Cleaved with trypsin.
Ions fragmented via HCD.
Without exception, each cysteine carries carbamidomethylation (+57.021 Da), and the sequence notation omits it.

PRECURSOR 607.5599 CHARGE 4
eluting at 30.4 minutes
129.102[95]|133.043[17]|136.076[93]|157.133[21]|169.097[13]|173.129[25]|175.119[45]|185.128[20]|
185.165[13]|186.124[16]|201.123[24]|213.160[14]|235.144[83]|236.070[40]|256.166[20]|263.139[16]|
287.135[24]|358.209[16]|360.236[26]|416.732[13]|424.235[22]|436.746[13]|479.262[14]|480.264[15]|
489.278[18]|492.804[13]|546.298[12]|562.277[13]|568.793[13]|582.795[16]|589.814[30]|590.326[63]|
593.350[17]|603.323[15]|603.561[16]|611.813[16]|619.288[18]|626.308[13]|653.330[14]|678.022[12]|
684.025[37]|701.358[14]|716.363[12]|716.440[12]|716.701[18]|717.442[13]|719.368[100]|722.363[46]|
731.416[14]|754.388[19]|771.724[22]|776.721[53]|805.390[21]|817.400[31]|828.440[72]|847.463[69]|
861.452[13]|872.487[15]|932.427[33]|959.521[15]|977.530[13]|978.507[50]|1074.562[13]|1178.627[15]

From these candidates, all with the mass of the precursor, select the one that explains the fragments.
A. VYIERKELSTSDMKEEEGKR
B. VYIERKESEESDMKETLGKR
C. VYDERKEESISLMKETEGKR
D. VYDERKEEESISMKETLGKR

C fits best.

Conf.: 0.99
Peak assignments: 175.12 y1; 360.24 y3; 489.28 y4; 590.33 y5; 719.37 y6; 847.46 y7; 424.24 y7^2; 978.51 y8; 546.30 y9^2; 1178.63 y10; 589.81 y10^2; 754.39 y13^2; 684.03 y17^3; 722.36 y18^3; 776.72 y19^3; 582.80 y19^4; 263.14 b2; 701.36 y6-H2O; 1074.56 y9-NH3; 716.36 b12-H2O^2; 235.14 a2; 173.13 int SI-CO; 186.12 int GK; 201.12 int SI; 136.08 Imm-Y